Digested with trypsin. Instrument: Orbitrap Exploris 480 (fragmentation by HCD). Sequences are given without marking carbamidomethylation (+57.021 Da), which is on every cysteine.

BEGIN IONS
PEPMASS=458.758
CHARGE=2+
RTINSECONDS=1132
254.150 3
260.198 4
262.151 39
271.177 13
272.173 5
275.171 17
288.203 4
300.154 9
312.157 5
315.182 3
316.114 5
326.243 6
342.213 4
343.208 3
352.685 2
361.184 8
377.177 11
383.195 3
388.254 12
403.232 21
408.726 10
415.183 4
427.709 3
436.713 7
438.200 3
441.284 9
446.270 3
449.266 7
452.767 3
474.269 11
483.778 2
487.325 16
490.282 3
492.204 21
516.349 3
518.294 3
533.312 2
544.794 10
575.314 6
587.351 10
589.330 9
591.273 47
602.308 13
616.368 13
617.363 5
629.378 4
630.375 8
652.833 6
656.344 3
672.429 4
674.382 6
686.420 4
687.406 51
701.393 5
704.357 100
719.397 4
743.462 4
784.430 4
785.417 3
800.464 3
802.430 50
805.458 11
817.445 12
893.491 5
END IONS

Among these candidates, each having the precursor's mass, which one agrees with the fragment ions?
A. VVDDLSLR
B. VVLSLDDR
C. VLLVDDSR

Select C (VLLVDDSR).

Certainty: 0.99
Annotation:
262.151  y2
377.177  y3
492.204  y4
591.273  y5
704.357  y6
352.685  y6^2
817.445  y7
326.243  b3